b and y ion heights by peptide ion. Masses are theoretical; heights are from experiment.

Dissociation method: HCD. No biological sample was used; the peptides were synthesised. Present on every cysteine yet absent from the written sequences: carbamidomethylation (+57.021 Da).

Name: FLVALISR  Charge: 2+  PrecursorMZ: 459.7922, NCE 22
175.119 (119) y1
244.663 (33) y4++
261.160 (6172) b2
280.182 (14) y5++
329.716 (768) y6++
360.228 (1200) b3
375.235 (1196) y3
386.258 (141) y7++
431.265 (524) b4
488.319 (1801) y4
544.349 (312) b5
559.356 (5112) y5
657.433 (68) b6
658.425 (10000) y6
744.465 (30) b7
771.509 (570) y7

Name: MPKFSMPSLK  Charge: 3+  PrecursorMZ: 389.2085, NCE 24
147.113 (1285) y1
222.644 (2666) y4++
260.197 (880) y2
347.229 (1054) y3
361.672 (108) b6++
444.282 (8208) y4
469.262 (1644) y8++
517.789 (10000) y9++
575.322 (487) y5
591.296 (1343) b5
662.354 (1065) y6
722.336 (638) b6
809.423 (4382) y7
937.518 (670) y8

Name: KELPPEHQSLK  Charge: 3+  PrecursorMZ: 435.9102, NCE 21
147.113 (1379) y1
234.644 (84) b4++
258.145 (201) b2
260.197 (121) y2
283.171 (259) b5++
306.677 (2288) y5++
347.229 (428) y3
347.692 (247) b6++
371.229 (1100) b3
416.222 (1128) b7++
419.725 (605) y7++
468.251 (10000) y8++
475.287 (1294) y4
480.251 (664) b8++
523.767 (1251) b9++
524.793 (3459) y9++
580.309 (3440) b10++
589.314 (3625) y10++
612.346 (1721) y5
694.377 (890) b6
741.389 (385) y6
838.442 (1210) y7
935.495 (865) y8

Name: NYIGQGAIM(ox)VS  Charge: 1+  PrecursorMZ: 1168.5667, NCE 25
278.114 (1497) b2
352.154 (2245) y3
391.198 (2371) b3
448.219 (726) b4
465.238 (2450) y4
536.275 (510) y5
576.278 (2200) b5
593.296 (2664) y6
633.299 (1990) b6
704.336 (7275) b7
721.355 (2035) y7
778.376 (10000) y8
817.420 (7715) b8
891.460 (5098) y9
964.456 (6387) b9
1054.524 (1177) y10
1063.524 (9365) b10

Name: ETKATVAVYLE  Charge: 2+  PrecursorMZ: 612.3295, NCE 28
148.060 (4099) y1
231.098 (153) b2
261.145 (10000) y2
351.195 (547) b7++
359.193 (165) b3
400.729 (2554) b8++
424.208 (2544) y3
430.230 (340) b4
482.261 (1635) b9++
523.276 (324) y4
531.277 (327) b5
538.803 (176) b10++
594.313 (712) y5
630.346 (784) b6
693.382 (134) y6
701.383 (1926) b7
800.451 (8120) b8
865.467 (297) y8
963.515 (6147) b9
993.562 (128) y9
1076.599 (508) b10

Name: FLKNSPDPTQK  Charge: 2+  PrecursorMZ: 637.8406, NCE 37
147.113 (1102) y1
261.160 (795) b2
275.171 (1818) y2
376.219 (930) y3
473.272 (10000) y4
503.298 (1104) b4
507.764 (980) y9++
588.299 (320) y5
590.330 (817) b5
685.352 (2476) y6
772.384 (2256) y7
802.409 (693) b7
886.427 (2676) y8
1014.521 (1637) y9

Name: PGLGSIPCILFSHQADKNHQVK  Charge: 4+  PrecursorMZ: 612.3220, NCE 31
147.113 (2194) y1
155.081 (1959) b2
246.181 (652) y2
268.166 (1143) b3
325.187 (1561) b4
412.219 (2423) b5
480.244 (356) y12+++
517.939 (1075) y13+++
525.303 (2949) b6
602.813 (1586) y10++
622.356 (618) b7
625.342 (444) y5
641.328 (10000) y16+++
646.329 (1868) y11++
719.863 (5625) y12++
753.437 (750) y6
754.390 (490) b14++
767.392 (617) b21+++
776.405 (5903) y13++
782.387 (1858) b8
832.947 (3655) y14++
868.464 (834) y7
895.471 (1101) b9
912.962 (1790) y15++
961.489 (4146) y16++

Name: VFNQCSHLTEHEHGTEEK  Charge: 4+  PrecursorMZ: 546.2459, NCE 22
147.113 (45) y1
247.144 (1013) b2
276.155 (271) y2
350.667 (68) y6++
361.187 (50) b3
415.188 (62) y7++
483.717 (49) y8++
489.246 (48) b4
511.902 (70) y13+++
540.572 (300) b13+++
565.246 (195) y14+++
598.763 (91) y10++
607.932 (414) y15+++
636.276 (406) b16+++
645.947 (10000) y16+++
655.305 (103) y11++
679.290 (58) b17+++
694.969 (4402) y17+++
723.834 (55) y12++
767.350 (70) y13++
847.365 (177) y14++

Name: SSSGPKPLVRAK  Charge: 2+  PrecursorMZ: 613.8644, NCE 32
147.113 (1345) y1
175.071 (702) b2
218.150 (363) y2
374.251 (566) y3
454.806 (633) y8++
483.316 (1697) y9++
505.293 (1444) b10++
526.832 (4048) y10++
540.812 (990) b11++
544.273 (412) b6
570.348 (1320) y11++
586.404 (540) y5
683.456 (10000) y6
811.551 (688) y7
853.478 (448) b9
908.604 (1827) y8
965.625 (956) y9